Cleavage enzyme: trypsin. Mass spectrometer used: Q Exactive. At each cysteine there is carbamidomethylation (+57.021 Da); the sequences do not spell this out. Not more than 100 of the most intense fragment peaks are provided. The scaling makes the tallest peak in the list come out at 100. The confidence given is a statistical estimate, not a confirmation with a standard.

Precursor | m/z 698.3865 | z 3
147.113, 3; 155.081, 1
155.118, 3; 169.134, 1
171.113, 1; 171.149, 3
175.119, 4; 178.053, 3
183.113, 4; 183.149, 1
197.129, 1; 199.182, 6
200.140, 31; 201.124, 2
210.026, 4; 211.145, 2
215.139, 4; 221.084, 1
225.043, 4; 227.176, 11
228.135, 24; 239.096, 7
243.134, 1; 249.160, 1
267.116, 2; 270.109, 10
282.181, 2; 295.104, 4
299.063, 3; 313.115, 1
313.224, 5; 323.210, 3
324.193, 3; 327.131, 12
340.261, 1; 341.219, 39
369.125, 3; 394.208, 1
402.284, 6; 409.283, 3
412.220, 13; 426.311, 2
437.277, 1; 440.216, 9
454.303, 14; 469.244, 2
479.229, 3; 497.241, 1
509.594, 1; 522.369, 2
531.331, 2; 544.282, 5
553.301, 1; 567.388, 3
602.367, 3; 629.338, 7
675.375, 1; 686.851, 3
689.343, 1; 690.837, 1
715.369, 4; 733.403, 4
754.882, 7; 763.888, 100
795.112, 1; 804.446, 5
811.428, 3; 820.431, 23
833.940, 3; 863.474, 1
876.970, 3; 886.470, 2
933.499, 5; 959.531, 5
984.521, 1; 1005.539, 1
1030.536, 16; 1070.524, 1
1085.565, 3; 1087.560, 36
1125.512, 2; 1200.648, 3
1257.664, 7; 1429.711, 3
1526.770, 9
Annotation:
m/z 147.113: y1 +K
m/z 402.284: y3 +VR
m/z 531.331: y4 +E
m/z 602.367: y5 +A
m/z 733.403: y6 +M
m/z 804.446: y7 +A
m/z 1030.536: y9 +PE
m/z 1087.560: y10 +G
m/z 544.282: y10²⁺
m/z 1200.648: y11 +I
m/z 1257.664: y12 +G
m/z 629.338: y12²⁺
m/z 686.851: y13²⁺ +D
m/z 1429.711: y14 +G
m/z 715.369: y14²⁺
m/z 1526.770: y15 +P
m/z 763.888: y15²⁺
m/z 820.431: y16²⁺ +L
m/z 876.970: y17²⁺ +L
m/z 228.135: b2 +NL
m/z 341.219: b3 +L
m/z 454.303: b4 +L
m/z 567.388: b5 +L
m/z 394.208: y7-NH3²⁺
m/z 1070.524: y10-NH3
m/z 754.882: y15-H2O²⁺
m/z 811.428: y16-H2O²⁺
m/z 323.210: b3-H2O
m/z 324.193: b3-NH3
m/z 437.277: b4-NH3
m/z 200.140: a2
m/z 313.224: a3
m/z 426.311: a4
m/z 155.081: PG internal
m/z 171.113: GI internal
m/z 183.149: LP-CO internal
m/z 199.182: LL-CO internal
m/z 211.145: LP internal
m/z 227.176: LL internal
m/z 270.109: PGD internal
m/z 327.131: PGDG internal
m/z 340.261: LLL internal
m/z 440.216: PGDGI internal
m/z 497.241: PGDGIG internal
Matches: {"NLLLLPGDGIGPEAMAEVRK": "99%"}
Error: +1.2 ppm | Explained intensity: 80% | Bond coverage: 16 of 19 | Stretches of unproven order: N1-L2, P12-E13, V18-R19